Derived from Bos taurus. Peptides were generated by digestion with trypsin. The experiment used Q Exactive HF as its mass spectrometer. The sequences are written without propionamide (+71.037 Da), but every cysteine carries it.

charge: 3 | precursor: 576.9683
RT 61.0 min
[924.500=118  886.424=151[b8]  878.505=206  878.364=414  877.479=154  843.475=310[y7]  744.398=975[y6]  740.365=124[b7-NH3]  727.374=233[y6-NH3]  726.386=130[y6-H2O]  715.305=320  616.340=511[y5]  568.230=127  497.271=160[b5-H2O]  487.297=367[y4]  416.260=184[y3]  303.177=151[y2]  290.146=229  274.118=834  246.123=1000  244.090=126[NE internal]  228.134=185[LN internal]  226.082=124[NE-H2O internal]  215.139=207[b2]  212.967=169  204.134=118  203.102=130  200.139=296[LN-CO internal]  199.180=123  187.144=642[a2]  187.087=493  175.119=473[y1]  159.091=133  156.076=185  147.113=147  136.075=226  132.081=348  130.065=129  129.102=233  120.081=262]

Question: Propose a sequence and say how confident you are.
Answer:
  TLNSVQNEVQEALQR (prob. 0.99)

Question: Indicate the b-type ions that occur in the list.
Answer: b2 and b8.

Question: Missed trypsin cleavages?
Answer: None were missed.

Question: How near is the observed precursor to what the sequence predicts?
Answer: The calculated m/z equals 576.9674; accordingly, the error equals +1.6 ppm.